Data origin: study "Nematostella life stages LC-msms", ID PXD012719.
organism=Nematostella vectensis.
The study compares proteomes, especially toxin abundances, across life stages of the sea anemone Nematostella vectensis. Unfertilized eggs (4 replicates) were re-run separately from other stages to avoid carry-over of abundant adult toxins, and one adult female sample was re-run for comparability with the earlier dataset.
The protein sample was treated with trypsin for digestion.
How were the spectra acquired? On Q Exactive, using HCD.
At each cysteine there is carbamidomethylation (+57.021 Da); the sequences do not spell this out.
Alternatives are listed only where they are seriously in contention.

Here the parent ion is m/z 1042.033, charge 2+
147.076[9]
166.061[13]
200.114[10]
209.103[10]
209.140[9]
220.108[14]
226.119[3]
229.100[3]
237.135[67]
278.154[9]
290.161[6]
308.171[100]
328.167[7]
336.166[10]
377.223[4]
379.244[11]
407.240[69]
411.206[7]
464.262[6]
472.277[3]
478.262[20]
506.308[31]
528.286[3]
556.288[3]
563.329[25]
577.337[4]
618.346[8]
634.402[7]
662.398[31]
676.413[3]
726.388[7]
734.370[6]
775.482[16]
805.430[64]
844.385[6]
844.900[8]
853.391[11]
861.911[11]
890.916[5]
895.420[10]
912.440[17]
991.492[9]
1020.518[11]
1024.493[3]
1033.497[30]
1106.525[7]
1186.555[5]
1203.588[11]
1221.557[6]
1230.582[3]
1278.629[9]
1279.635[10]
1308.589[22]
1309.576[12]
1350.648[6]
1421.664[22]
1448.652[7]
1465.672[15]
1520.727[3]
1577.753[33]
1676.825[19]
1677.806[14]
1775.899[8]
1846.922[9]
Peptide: VHAVVGVLSDDADPMVTVMK
Assignment confidence: very strong
Modifications: none
Theoretical neutral mass: 2082.0489 Da
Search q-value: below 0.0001
Measured neutral mass: 2082.051 Da
Matched peaks:
147.076[9] n/a
166.061[13] n/a
200.114[10] n/a
209.103[10] internal HA
209.140[9] a2+
220.108[14] n/a
226.119[3] n/a
229.100[3] internal PM
237.135[67] b2+
278.154[9] y2+
290.161[6] b3-H2O+
308.171[100] b3+
328.167[7] internal PMV
336.166[10] n/a
377.223[4] y3+
379.244[11] a4+
407.240[69] b4+
411.206[7] n/a
464.262[6] n/a
472.277[3] n/a
478.262[20] y4+
506.308[31] b5+
528.286[3] internal PMVTV
556.288[3] n/a
563.329[25] b6+
577.337[4] y5+
618.346[8] n/a
634.402[7] a7+
662.398[31] b7+
676.413[3] n/a
726.388[7] n/a
734.370[6] n/a
775.482[16] b8+
805.430[64] y7+
844.385[6] n/a
844.900[8] n/a
853.391[11] n/a
861.911[11] n/a
890.916[5] n/a
895.420[10] n/a
912.440[17] n/a
991.492[9] y9+
1020.518[11] n/a
1024.493[3] n/a
1033.497[30] n/a
1106.525[7] y10+
1186.555[5] n/a
1203.588[11] n/a
1221.557[6] y11+
1230.582[3] n/a
1278.629[9] b13+
1279.635[10] b13+ isotope
1308.589[22] y12+
1309.576[12] n/a
1350.648[6] n/a
1421.664[22] y13+
1448.652[7] n/a
1465.672[15] n/a
1520.727[3] y14+
1577.753[33] y15+
1676.825[19] y16+
1677.806[14] n/a
1775.899[8] y17+
1846.922[9] y18+